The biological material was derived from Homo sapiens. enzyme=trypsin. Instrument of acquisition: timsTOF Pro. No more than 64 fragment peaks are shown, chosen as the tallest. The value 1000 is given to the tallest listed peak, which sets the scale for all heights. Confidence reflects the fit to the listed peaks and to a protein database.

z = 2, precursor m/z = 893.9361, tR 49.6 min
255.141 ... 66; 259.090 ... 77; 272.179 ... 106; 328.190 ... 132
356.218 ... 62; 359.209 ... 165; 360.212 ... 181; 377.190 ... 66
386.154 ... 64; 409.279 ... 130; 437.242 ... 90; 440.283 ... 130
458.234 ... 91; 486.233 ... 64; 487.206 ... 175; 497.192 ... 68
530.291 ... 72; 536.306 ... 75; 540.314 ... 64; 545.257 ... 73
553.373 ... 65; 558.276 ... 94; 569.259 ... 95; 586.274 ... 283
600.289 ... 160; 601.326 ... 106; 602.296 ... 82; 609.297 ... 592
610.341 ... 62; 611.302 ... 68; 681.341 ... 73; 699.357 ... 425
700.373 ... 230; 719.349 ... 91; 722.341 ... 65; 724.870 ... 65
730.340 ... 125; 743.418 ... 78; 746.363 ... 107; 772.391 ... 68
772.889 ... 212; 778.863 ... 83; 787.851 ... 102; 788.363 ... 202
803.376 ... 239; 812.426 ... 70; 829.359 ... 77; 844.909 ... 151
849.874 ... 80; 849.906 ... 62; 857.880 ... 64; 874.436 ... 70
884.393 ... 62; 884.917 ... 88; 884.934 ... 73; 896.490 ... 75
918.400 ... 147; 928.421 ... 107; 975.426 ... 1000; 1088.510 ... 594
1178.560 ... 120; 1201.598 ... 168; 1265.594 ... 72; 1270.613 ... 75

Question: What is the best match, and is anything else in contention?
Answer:
* VIDEELLGDGHSYSPR | secure

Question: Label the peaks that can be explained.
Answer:
255.141,y2-NH3
259.090,internal-EE
328.190,b3
356.218,internal-ELL
359.209,y3
558.276,a5
586.274,b5
609.297,y5
681.341,b6-H2O
699.357,b6
730.340,y13^2
746.363,y6
778.863,y14-H2O^2
787.851,y14^2
803.376,y7
812.426,b7
884.934,precursor-H2O^2
918.400,y8
975.426,y9
1088.510,y10
1178.560,b11
1201.598,y11
1265.594,b12

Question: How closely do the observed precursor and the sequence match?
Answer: Using the theoretical m/z of 893.9339, one obtains an error of +2.4 ppm.

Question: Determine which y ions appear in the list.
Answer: y3, y5, y6, y7, y8, y9, y10, y11, y13 and y14.

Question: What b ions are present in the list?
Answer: b3, b5, b6, b7, b11 and b12.